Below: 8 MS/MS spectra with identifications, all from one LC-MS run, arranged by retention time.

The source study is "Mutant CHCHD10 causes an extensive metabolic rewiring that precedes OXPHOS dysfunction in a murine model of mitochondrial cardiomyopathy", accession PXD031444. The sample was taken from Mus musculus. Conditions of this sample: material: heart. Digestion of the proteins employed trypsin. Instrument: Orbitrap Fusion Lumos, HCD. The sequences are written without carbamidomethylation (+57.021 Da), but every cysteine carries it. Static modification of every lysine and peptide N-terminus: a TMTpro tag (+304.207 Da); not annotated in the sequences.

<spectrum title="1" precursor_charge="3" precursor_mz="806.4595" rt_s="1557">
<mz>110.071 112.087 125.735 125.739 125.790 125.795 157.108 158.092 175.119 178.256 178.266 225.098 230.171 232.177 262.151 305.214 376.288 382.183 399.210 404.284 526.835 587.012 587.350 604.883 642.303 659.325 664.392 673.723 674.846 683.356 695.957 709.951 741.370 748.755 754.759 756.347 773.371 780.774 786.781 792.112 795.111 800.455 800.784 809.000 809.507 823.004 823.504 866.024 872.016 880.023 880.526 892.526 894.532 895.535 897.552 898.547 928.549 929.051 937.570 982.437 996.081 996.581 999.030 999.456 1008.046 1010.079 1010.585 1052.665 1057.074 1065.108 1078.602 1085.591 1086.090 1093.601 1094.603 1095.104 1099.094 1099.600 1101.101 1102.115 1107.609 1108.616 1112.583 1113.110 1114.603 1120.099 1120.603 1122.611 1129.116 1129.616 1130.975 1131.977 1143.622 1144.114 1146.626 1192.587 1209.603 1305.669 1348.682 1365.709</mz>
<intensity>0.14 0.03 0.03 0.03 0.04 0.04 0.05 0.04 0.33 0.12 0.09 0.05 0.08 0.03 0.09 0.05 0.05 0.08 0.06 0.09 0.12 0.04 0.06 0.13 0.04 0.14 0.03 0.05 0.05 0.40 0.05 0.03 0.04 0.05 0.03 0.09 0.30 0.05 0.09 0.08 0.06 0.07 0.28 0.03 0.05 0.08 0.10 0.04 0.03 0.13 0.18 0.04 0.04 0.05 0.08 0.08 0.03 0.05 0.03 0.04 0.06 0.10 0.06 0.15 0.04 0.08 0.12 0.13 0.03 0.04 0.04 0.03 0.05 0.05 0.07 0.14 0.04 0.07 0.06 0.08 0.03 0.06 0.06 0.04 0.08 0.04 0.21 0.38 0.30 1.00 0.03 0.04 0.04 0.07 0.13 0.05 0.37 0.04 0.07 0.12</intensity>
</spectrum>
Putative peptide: VKTDRPLPENPYHSR (0.99)
Protein match: NADH dehydrogenase [ubiquinone] 1 alpha subcomplex subunit 8 (Ndufa8, Q9DCJ5)
Residues: 131-145
Peak identities: [(110.071, "immonium H"), (112.087, "immonium R-17"), (157.108, "y1-18"), (158.092, "y1-17"), (175.119, "y1"), (225.098, "internal-HS"), (262.151, "y2"), (305.214, "intact tag"), (376.288, "a1"), (382.183, "y3-17"), (399.210, "y3"), (404.284, "b1"), (526.835, "b4^2+"), (604.883, "b5^2+"), (642.303, "y5-17"), (659.325, "y5"), (674.846, "y11-17^2+"), (683.356, "y11^2+"), (709.951, "b7^2+"), (756.347, "y6-17"), (773.371, "y6"), (800.455, "prec-18^3+"), (800.784, "prec-17^3+"), (823.004, "b9^2+"), (823.504, "b9^2+ 13C"), (880.023, "b10^2+"), (880.526, "b10^2+ 13C"), (928.549, "b11^2+"), (929.051, "b11^2+ 13C"), (982.437, "y8-17"), (999.030, "y14-17^2+"), (999.456, "y8"), (1010.079, "b12^2+"), (1010.585, "b12^2+ 13C"), (1052.665, "b4"), (1078.602, "b13^2+"), (1113.110, "b14-18^2+"), (1192.587, "y10-17"), (1209.603, "y10"), (1348.682, "y11-17"), (1365.709, "y11")]

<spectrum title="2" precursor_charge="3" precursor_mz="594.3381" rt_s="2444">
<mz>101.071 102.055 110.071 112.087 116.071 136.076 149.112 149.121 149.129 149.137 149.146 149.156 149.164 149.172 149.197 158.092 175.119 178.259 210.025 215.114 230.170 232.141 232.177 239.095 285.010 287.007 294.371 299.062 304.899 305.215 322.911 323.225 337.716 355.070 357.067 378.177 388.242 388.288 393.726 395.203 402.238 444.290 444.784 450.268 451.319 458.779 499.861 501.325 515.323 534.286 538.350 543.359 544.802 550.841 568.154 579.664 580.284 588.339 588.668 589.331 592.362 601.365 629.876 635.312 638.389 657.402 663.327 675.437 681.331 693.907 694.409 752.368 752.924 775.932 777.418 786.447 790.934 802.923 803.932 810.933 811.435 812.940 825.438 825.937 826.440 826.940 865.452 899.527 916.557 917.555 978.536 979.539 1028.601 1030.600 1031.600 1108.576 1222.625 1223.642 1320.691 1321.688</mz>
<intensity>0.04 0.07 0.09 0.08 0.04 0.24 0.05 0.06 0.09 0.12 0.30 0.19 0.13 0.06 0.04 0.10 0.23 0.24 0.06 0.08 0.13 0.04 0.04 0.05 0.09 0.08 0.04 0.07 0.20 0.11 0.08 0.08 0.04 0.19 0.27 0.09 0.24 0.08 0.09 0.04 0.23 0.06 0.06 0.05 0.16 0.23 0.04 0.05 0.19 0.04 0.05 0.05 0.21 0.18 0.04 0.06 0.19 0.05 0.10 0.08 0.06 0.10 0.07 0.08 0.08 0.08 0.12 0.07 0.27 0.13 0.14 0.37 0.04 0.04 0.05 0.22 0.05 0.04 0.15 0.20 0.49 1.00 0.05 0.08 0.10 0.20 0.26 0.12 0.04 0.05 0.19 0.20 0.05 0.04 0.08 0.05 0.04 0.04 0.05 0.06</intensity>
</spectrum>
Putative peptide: RVNELIATGQYGR (0.99)
Protein match: Large ribosomal subunit protein bL21m (Mrpl21, Q9D1N9)
Residues: 86-98
Peak identities: [(101.071, "immonium Q"), (102.055, "immonium E"), (112.087, "immonium R-17"), (136.076, "immonium Y"), (158.092, "y1-17"), (175.119, "y1"), (215.114, "y2-17"), (232.141, "y2"), (305.215, "intact tag"), (337.716, "b3^2+"), (378.177, "y3-17"), (393.726, "b4-17^2+"), (395.203, "y3"), (402.238, "b4^2+"), (450.268, "b5-17^2+"), (458.779, "b5^2+"), (515.323, "b6^2+"), (543.359, "b2-17"), (550.841, "b7^2+"), (580.284, "y5"), (588.339, "prec-18^3+"), (588.668, "prec-17^3+"), (592.362, "b8-18^2+"), (601.365, "b8^2+"), (629.876, "b9^2+"), (657.402, "b3-17"), (663.327, "y6-18"), (681.331, "y6"), (693.907, "b10^2+"), (694.409, "b10^2+ 13C"), (752.368, "y7"), (786.447, "b4-17"), (865.452, "y8"), (899.527, "b5-17"), (916.557, "b5"), (917.555, "b5 13C"), (978.536, "y9"), (979.539, "y9 13C"), (1320.691, "y12"), (1321.688, "y12 13C")]

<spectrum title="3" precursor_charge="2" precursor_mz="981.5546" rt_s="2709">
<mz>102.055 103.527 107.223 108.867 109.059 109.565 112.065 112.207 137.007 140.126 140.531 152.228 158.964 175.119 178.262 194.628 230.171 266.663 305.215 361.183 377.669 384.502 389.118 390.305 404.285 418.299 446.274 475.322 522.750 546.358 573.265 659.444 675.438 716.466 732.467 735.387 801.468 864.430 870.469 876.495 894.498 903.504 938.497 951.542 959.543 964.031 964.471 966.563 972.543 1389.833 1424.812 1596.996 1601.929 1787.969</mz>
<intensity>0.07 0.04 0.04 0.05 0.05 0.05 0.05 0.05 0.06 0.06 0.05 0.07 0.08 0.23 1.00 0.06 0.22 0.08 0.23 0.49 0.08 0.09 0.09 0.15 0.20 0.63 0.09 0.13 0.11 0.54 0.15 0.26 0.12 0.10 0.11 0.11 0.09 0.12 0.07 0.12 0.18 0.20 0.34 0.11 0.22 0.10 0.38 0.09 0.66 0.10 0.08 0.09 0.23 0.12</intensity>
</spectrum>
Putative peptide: VATVGLVTSTRPDGER (0.90)
Protein match: Plexin-B2 (Plxnb2, B2RXS4)
Residues: 151-166
Peak identities: [(102.055, "immonium E"), (175.119, "y1"), (305.215, "intact tag"), (361.183, "y3"), (404.285, "b1"), (475.322, "b2"), (573.265, "y5"), (675.438, "b4"), (732.467, "b5"), (735.387, "y14-18^2+"), (801.468, "b13^2+"), (894.498, "b15^2+"), (972.543, "prec-18^2+"), (1389.833, "b11"), (1601.929, "b13"), (1787.969, "b15")]

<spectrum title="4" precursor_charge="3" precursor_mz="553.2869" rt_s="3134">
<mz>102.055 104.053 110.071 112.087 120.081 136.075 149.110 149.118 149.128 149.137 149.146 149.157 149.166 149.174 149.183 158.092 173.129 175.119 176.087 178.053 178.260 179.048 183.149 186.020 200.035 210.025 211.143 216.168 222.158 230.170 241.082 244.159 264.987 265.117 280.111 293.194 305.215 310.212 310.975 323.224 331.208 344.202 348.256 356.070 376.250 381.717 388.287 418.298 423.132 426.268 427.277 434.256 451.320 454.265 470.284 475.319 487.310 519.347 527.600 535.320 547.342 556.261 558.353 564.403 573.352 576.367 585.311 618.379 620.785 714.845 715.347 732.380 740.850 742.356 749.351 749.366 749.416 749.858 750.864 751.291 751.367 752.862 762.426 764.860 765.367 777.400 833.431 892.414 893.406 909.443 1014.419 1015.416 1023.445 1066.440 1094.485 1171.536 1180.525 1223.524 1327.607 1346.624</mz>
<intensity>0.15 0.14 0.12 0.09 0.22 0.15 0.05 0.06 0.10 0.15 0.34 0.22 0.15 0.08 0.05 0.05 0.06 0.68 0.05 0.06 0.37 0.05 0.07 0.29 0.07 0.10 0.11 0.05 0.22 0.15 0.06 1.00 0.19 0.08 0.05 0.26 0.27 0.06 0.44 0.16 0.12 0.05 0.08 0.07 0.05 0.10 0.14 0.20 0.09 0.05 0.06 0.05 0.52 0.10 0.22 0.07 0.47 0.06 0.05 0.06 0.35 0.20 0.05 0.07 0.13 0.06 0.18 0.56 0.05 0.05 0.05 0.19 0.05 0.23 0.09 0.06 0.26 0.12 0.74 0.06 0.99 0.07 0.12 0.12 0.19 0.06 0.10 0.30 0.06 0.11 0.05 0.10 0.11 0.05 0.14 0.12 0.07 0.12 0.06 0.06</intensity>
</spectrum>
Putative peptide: LEAMCFDGVRR (0.99)
Peak identities: [(102.055, "immonium E"), (104.053, "immonium M"), (112.087, "immonium R-17"), (120.081, "immonium F"), (158.092, "y1-17"), (175.119, "y1"), (244.159, "y4^2+"), (305.215, "intact tag"), (418.298, "b1"), (423.132, "internal-CFD"), (470.284, "y4-17"), (487.310, "y4"), (519.347, "a2"), (547.342, "b2"), (556.261, "y9^2+"), (585.311, "y5-17"), (618.379, "b3"), (620.785, "y10^2+"), (732.380, "y6-17"), (749.416, "b4"), (892.414, "y7-17"), (909.443, "b5"), (1023.445, "y8-17"), (1094.485, "y9-17"), (1171.536, "b7"), (1223.524, "y10-17")]

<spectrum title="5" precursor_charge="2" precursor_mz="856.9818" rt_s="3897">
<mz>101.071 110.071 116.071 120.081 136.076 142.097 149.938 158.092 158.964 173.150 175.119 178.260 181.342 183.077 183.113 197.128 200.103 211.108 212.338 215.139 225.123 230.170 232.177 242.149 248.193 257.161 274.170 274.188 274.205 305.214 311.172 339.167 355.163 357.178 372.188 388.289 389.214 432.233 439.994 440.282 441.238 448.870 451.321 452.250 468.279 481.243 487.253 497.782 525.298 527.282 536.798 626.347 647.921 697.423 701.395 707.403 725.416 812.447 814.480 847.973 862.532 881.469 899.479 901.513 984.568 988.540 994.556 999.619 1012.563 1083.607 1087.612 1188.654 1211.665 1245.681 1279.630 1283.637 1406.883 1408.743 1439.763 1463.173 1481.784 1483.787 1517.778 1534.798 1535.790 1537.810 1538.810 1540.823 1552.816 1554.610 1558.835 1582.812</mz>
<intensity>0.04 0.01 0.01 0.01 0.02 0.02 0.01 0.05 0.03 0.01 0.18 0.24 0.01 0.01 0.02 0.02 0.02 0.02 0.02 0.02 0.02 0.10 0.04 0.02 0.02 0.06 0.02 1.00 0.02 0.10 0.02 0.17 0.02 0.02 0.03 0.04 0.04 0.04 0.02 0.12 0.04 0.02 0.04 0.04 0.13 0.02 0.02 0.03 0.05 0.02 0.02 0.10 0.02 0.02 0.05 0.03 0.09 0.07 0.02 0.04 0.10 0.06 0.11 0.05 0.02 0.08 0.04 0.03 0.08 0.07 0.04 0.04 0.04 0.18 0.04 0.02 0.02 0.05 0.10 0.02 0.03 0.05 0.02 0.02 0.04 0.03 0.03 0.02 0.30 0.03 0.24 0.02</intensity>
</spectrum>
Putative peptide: YGTVSSIAQLDVR (0.99)
Protein match: Myopalladin (Mypn, Q5DTJ9)
Residues: 518-530
Peak identities: [(101.071, "immonium Q"), (136.076, "immonium Y"), (158.092, "y1-17"), (175.119, "y1"), (200.103, "internal-AQ"), (242.149, "internal-QL"), (257.161, "y2-17"), (274.188, "y2"), (305.214, "intact tag"), (357.178, "internal-QLD"), (372.188, "y3-17"), (389.214, "y3"), (440.282, "a1"), (468.279, "b1"), (525.298, "b2"), (626.347, "b3"), (697.423, "a4"), (701.395, "y6"), (707.403, "b4-18"), (725.416, "b4"), (812.447, "b5"), (814.480, "y7"), (847.973, "prec-18^2+"), (881.469, "b6-18"), (899.479, "b6"), (901.513, "y8"), (984.568, "a7"), (988.540, "y9"), (994.556, "b7-18"), (1012.563, "b7"), (1083.607, "b8"), (1087.612, "y10"), (1188.654, "y11"), (1211.665, "b9"), (1245.681, "y12"), (1439.763, "b11")]

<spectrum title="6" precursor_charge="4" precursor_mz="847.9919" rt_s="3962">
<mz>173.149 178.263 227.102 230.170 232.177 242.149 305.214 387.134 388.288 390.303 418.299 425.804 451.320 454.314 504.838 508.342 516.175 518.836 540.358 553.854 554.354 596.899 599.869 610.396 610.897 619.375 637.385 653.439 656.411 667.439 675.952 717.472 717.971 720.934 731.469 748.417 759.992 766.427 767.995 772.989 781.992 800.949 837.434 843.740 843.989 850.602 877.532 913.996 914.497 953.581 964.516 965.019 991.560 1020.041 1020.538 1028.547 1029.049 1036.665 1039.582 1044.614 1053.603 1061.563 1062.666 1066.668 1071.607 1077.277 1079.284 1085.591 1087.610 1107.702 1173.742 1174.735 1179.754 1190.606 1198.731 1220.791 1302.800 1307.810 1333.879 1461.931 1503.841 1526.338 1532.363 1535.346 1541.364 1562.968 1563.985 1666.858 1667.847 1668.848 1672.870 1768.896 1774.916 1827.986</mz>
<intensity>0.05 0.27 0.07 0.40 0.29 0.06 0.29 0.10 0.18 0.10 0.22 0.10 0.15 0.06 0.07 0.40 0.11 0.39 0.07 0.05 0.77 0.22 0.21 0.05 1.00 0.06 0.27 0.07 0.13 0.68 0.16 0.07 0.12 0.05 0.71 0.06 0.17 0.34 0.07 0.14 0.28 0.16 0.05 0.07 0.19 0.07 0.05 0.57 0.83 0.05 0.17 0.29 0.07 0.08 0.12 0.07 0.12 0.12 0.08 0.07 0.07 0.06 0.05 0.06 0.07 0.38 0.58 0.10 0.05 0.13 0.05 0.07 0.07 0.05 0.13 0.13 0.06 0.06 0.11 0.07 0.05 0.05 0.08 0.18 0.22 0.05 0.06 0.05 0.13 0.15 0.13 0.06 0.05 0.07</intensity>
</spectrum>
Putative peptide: LKGEALLQTPECEIKEEGK (0.99)
Protein match: Titin (Ttn, A2ASS6)
Residues: 13930-13948
Peak identities: [(227.102, "internal-PE"), (242.149, "internal-LQ"), (305.214, "intact tag"), (387.134, "internal-PEC"), (390.303, "a1"), (418.299, "b1"), (425.804, "b2^2+"), (451.320, "y1"), (454.314, "b3^2+"), (508.342, "y2"), (516.175, "internal-PECE"), (518.836, "b4^2+"), (554.354, "b5^2+"), (599.869, "y5^2+"), (610.897, "b6^2+"), (619.375, "y3-18"), (637.385, "y3"), (656.411, "y6^2+"), (667.439, "b7^2+"), (720.934, "y7^2+"), (731.469, "b8^2+"), (748.417, "y4-18"), (766.427, "y4"), (772.989, "b9-18^2+"), (781.992, "b9^2+"), (800.949, "y8^2+"), (843.740, "prec-17^4+"), (843.989, "prec-17^4+ 13C"), (850.602, "b2"), (913.996, "y10^2+"), (914.497, "y10^2+ 13C"), (964.516, "y11^2+"), (965.019, "y11^2+ 13C"), (1020.041, "y12-17^2+"), (1020.538, "y12-17^2+ 13C"), (1028.547, "y12^2+"), (1029.049, "y12^2+ 13C"), (1036.665, "b4"), (1039.582, "b13^2+"), (1061.563, "internal-PECEIK"), (1087.610, "b14-17^2+"), (1107.702, "b5"), (1198.731, "y5"), (1220.791, "b6"), (1333.879, "b7"), (1461.931, "b8"), (1562.968, "b9"), (1563.985, "b9 13C")]

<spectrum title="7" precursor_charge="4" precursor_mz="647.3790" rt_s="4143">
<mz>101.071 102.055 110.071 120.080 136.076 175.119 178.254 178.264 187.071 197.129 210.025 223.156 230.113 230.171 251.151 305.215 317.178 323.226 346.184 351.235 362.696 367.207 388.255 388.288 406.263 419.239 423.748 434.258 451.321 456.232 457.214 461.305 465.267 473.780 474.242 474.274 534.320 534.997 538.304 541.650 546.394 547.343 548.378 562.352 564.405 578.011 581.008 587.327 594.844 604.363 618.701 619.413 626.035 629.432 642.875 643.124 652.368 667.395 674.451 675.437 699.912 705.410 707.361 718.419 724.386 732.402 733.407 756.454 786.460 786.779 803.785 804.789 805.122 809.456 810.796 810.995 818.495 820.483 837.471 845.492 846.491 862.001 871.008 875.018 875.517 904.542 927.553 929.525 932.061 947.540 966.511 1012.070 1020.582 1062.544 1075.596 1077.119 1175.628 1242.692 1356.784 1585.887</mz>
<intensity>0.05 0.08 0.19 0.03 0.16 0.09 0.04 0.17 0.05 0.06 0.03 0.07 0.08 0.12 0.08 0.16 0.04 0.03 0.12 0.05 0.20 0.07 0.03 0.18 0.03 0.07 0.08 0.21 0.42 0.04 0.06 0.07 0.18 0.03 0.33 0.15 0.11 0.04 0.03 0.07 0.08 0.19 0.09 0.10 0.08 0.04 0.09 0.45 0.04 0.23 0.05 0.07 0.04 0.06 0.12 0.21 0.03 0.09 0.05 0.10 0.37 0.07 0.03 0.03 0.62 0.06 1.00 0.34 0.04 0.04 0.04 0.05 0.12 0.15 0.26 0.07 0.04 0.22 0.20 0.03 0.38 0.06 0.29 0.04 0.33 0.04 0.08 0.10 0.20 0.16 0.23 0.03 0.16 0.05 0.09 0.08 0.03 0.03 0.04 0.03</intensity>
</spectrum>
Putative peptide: EIGELTQLKELHIQGNR (0.99)
Protein match: Ras suppressor protein 1 (Rsu1, Q01730)
Residues: 175-191
Peak identities: [(101.071, "immonium Q"), (102.055, "immonium E"), (110.071, "immonium H"), (175.119, "y1"), (187.071, "internal-GE"), (223.156, "internal-LH-28"), (230.113, "internal-TQ"), (251.151, "internal-LH"), (305.215, "intact tag"), (346.184, "y3"), (362.696, "y6^2+"), (406.263, "a1"), (419.239, "y7^2+"), (434.258, "b1"), (456.232, "y4-18"), (457.214, "y4-17"), (474.242, "y4"), (546.394, "internal-LK"), (547.343, "b2"), (562.352, "internal-KE"), (581.008, "y12^3+"), (587.327, "y5"), (604.363, "b3"), (618.701, "y13^3+"), (642.875, "prec-18^4+"), (643.124, "prec-17^4+"), (667.395, "b12^3+"), (674.451, "internal-QLK"), (675.437, "internal-LKE"), (699.912, "y9^2+"), (705.410, "a4"), (707.361, "y6-17"), (718.419, "y16^3+"), (724.386, "y6"), (733.407, "b4"), (756.454, "y10^2+"), (810.995, "b9^2+"), (818.495, "a5"), (820.483, "y11^2+"), (837.471, "y7"), (846.491, "b5"), (862.001, "y12-18^2+"), (871.008, "y12^2+"), (875.517, "b10^2+"), (927.553, "y13^2+"), (929.525, "b6-18"), (932.061, "b11^2+"), (947.540, "b6"), (966.511, "y8"), (1012.070, "y15-17^2+"), (1020.582, "y15^2+"), (1075.596, "b7"), (1077.119, "y16^2+")]

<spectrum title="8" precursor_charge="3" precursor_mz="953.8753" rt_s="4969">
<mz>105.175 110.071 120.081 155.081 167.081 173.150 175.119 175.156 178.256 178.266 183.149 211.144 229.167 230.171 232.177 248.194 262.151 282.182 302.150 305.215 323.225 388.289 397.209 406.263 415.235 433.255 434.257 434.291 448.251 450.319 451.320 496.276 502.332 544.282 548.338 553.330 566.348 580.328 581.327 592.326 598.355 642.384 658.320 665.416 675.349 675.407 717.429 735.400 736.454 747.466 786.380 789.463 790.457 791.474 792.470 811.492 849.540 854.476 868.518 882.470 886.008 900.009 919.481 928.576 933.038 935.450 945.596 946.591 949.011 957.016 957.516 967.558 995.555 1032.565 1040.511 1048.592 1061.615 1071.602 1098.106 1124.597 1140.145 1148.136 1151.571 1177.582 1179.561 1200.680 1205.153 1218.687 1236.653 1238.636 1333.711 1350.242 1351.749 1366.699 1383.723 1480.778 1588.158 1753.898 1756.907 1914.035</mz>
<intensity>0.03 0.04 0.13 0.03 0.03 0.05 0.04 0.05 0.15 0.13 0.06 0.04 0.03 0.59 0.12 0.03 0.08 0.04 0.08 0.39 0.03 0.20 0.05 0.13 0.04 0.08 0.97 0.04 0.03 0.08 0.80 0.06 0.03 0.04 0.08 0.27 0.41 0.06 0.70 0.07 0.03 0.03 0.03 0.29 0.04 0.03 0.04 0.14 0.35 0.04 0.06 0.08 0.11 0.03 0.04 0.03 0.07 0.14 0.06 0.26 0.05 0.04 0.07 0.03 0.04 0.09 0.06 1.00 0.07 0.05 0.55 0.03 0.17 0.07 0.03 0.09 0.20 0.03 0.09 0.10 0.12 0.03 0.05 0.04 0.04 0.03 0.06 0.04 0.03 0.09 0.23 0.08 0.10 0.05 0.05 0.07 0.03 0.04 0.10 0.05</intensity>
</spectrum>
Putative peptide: EFPGFLENQKDPLAVDK (0.99)
Protein match: Protein S100-A10 (S100a10, P08207)
Residues: 38-54
Peak identities: [(120.081, "immonium F"), (155.081, "internal-PG"), (183.149, "internal-PL-28"), (211.144, "internal-PL"), (282.182, "internal-PLA"), (302.150, "internal-FPG"), (305.215, "intact tag"), (397.209, "internal-DPLA"), (406.263, "a1"), (415.235, "internal-PGFL"), (434.257, "b1"), (434.291, "y1-17"), (451.320, "y1"), (496.276, "internal-PLAVD"), (544.282, "internal-PGFLE"), (548.338, "y2-18"), (553.330, "a2"), (566.348, "y2"), (581.327, "b2"), (658.320, "internal-PGFLEN"), (665.416, "y3"), (675.407, "internal-NQK"), (735.400, "b4"), (736.454, "y4"), (747.466, "y8^2+"), (811.492, "y9^2+"), (849.540, "y5"), (854.476, "a5"), (868.518, "y10^2+"), (882.470, "b5"), (900.009, "b10^2+"), (928.576, "y6-18"), (933.038, "y11^2+"), (946.591, "y6"), (949.011, "b11-17^2+"), (957.516, "b11^2+"), (967.558, "a6"), (995.555, "b6"), (1061.615, "y7"), (1098.106, "b14^2+"), (1124.597, "b7"), (1140.145, "y15^2+"), (1205.153, "b16^2+"), (1238.636, "b8"), (1366.699, "b9"), (1914.035, "b11")]